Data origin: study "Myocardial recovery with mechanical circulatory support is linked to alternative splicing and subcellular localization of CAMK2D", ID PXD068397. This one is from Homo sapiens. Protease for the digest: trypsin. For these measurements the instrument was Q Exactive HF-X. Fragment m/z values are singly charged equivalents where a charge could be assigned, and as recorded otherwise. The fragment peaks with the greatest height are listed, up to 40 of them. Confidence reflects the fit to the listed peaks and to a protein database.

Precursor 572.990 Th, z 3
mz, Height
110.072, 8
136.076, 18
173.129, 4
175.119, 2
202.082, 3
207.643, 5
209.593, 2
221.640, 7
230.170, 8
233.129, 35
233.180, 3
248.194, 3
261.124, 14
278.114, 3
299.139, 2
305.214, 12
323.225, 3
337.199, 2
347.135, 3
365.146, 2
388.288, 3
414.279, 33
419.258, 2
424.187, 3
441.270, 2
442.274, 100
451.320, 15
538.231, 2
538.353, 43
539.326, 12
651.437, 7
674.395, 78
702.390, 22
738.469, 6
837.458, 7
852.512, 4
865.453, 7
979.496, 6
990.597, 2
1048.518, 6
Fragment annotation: 110.07 Imm-H, 136.08 Imm-Y, 202.08 internal-NS, 221.64 b1^2, 233.13 internal-PY-CO, 261.12 internal-PY, 278.11 internal-YN, 305.21 cleaved tag, 347.14 internal-YNS-H2O, 365.15 internal-YNS, 414.28 a1, 424.19 internal-PYY, 442.27 b1, 451.32 y1, 538.23 internal-PYYN, 538.35 y2, 539.33 b2, 651.44 y3, 674.40 a3, 702.39 b3, 738.47 y4, 837.46 a4, 852.51 y5, 865.45 b4, 979.50 b5, 1048.52 b6-H2O
Candidate: (tmtpro)-HPYYNSISK(tmtpro)
Probability correct: 99%
Runners-up: none in contention
Modifications: a TMTpro tag on the N-terminus and a TMTpro tag on K9 | Chemical formula: C67[13C]14H123N15[15N]4O21 | Theoretical neutral mass: 1715.9492 Da | Matched intensity: 91% | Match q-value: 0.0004 | Measured neutral mass: 1715.948 Da | Residues the ladder does not order: none